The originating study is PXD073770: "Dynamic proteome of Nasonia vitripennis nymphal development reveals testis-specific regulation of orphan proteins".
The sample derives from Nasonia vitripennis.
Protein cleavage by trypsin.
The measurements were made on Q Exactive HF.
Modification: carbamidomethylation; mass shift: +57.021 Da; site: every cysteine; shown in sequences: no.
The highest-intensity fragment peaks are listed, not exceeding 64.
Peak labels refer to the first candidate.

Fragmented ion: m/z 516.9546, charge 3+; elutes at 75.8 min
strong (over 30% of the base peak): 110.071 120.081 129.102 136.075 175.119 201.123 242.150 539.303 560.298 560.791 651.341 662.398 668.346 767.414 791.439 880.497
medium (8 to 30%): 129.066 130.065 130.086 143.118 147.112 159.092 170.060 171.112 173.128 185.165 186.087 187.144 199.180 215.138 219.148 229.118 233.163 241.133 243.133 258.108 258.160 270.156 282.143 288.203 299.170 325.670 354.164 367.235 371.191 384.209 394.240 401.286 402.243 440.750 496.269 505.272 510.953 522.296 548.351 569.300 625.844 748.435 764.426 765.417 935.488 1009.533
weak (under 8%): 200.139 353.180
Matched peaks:
m/z 175.12: y1
m/z 288.20: y2
m/z 402.24: y3
m/z 539.30: y4
m/z 270.16: y4 2+
m/z 668.35: y5
m/z 767.41: y6
m/z 384.21: y6 2+
m/z 880.50: y7
m/z 440.75: y7 2+
m/z 1009.53: y8
m/z 505.27: y8 2+
m/z 569.30: y9 2+
m/z 625.84: y10 2+
m/z 186.09: b2
m/z 299.17: b3
m/z 325.67: y5-H2O 2+
m/z 496.27: y8-H2O 2+
m/z 560.30: y9-H2O 2+
m/z 560.79: y9-NH3 2+
m/z 282.14: b3-NH3
m/z 394.24: b4-H2O
m/z 522.30: b5-H2O
m/z 651.34: b6-H2O
m/z 764.43: b7-H2O
m/z 765.42: b7-NH3
m/z 510.95: prec-H2O 3+
m/z 143.12: internal GL-CO
m/z 171.11: internal GL
m/z 201.12: internal VE-CO
m/z 215.14: internal EL-CO
m/z 229.12: internal VE
m/z 242.15: internal IQ
m/z 243.13: internal EL
m/z 258.11: internal QE
m/z 353.18: internal IQE-H2O
m/z 371.19: internal IQE
m/z 110.07: immonium H
Leading candidate: QGLIQELVEHNLR 0.99
Elemental formula: C67H113N21O21; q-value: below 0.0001; Measured neutral mass: 1547.842 Da